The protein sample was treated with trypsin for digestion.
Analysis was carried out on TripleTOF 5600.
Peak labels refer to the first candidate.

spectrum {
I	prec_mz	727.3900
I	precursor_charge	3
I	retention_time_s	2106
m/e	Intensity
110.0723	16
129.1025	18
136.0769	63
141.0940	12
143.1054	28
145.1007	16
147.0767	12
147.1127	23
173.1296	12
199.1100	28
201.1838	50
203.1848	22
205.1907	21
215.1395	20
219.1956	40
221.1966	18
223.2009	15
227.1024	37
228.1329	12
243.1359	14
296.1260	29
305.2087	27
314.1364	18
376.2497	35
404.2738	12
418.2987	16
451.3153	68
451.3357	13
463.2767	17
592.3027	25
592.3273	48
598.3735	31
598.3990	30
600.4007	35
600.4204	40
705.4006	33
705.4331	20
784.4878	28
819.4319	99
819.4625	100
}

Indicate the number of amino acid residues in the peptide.
The peptide is 14 residues long.

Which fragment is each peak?
immonium Y (136.0769), int(PES-H2O) (296.1260), int(PES) (314.1364), b1 (376.2497), y1 (451.3153), b2 (463.2767), b3 (592.3273), b4 (705.4006), y4 (784.4878), b5 (819.4625)

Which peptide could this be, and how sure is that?
[+304.2054]-ASELNPESTYSVFK[+304.2054] (very strong, 99%)

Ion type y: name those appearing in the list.
y1 and y4.

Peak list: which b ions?
b1, b2, b3, b4 and b5.

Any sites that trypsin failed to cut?
The peptide contains none.